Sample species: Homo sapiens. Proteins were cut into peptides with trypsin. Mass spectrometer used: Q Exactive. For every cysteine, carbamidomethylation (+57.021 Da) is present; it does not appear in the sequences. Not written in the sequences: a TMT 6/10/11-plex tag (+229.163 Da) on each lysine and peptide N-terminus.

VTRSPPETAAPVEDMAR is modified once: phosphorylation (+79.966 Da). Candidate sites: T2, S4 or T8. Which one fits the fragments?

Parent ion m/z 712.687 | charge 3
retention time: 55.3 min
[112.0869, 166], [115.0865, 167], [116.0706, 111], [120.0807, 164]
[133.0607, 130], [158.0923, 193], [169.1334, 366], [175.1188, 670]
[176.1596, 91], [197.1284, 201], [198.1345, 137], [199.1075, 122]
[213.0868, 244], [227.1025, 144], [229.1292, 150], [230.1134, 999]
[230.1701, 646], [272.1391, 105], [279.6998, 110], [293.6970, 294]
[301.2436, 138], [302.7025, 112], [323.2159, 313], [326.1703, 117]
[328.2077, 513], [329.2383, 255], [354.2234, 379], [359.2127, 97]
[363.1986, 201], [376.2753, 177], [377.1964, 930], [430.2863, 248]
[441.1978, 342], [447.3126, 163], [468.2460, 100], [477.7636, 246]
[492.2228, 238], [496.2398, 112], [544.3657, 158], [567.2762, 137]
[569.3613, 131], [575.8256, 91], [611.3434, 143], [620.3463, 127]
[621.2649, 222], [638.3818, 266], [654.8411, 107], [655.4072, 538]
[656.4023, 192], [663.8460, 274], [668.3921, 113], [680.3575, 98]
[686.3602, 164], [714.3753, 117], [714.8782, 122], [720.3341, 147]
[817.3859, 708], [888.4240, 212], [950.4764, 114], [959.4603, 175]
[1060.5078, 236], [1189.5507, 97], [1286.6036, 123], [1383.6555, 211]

Judged by b3(2+) at 293.6970 and b2 at 430.2863, the fit is to S4 and not to T2. The modification must be on S4, not on T8, to fit y10 at 1060.5078, y12 at 1286.6036 and y13 at 1383.6555. Result: site S4, VTRS(+79.97)PPETAAPVEDMAR.

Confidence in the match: almost certain
Fragment assignments: 377.20 y3 | 817.39 y7 | 175.12 y1 | 230.17 tag ion | 655.41 b4-H3PO4 | 328.21 b4-H3PO4(2+) | 169.13 internal PV-CO | 441.20 internal PVED | 293.70 b3(2+) | 329.24 b1 | 430.29 b2 | 492.22 y4 | 1060.51 y10 | 621.26 y5 | 888.42 y8 | 1383.66 y13 | 197.13 internal PV | 158.09 y1-NH3 | 959.46 y9 | 112.09 imm(R-NH3) | 229.13 y2-NH3 | 720.33 y6 | 227.10 internal PE | 611.34 b10-H3PO4(2+) | 301.24 a1 | 567.28 internal PPETAA | 569.36 b3-NH3 | 1286.60 y12 | 199.11 internal PE-CO | 326.17 internal PVE | 496.24 internal PPETA | 1189.55 y11 | 575.83 b9-H3PO4(2+)